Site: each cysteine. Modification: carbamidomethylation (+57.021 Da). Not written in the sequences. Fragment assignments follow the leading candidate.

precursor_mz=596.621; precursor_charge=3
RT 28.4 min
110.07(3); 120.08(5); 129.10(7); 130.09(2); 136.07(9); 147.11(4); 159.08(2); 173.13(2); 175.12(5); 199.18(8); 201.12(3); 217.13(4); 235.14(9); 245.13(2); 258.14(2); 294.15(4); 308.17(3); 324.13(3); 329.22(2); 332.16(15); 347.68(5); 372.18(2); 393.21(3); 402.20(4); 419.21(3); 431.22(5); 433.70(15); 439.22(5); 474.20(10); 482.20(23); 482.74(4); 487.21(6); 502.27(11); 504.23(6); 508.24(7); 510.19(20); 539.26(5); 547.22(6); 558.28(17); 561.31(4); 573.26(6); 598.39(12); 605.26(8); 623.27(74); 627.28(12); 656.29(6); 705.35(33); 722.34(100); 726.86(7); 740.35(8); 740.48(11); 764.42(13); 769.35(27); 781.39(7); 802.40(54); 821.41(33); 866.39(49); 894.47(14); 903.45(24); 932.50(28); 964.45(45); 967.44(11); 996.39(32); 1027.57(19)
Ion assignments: 147.11: y1 +K | 294.15: y2 +M[Oxidation] | 393.21: y3 +V | 508.24: y4 +D | 769.35: y6 +FN | 866.39: y7 +P | 433.70: y7^2+ | 967.44: y8 +T | 558.28: y15^3+ | 510.19: b5 | 623.27: b6 +L | 722.34: b7 +V | 821.41: b8 +V | 129.10: y1-H2O | 130.09: y1-NH3 | 329.22: y3-CH4SO | 705.35: y6-CH4SO | 802.40: y7-CH4SO | 903.45: y8-CH4SO | 605.26: b6-H2O | 402.20: b8-H2O^2+ | 159.08: a2 | 173.13: internal VT-CO | 201.12: internal VT | 217.13: internal PF-CO | 245.13: internal PF | 308.17: internal GHL | 324.13: internal EGH | 474.20: internal PFND | 573.26: internal PFNDV | 110.07: immonium H | 120.08: immonium F
Putative peptide: DAEGHLVVTPFNDVM[Oxidation]K, probability 0.99
Chemical formula: C78H122N20O26S; Intensity explained: 61%; Backbone bonds with an ion: 11 of 15

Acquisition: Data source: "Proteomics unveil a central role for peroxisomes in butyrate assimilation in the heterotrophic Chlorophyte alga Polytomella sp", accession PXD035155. Sample organism: Polytomella sp. SAG 198.80. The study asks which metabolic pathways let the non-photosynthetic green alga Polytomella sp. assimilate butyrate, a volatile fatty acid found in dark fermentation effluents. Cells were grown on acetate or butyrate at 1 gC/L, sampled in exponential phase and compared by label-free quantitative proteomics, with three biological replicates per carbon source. The sample: strain: SAG 198.80; material: cells; medium: HAP medium with acetate (1 gC/L); time: exponential growth phase. The digesting enzyme was trypsin. Instrument | Q Exactive HF.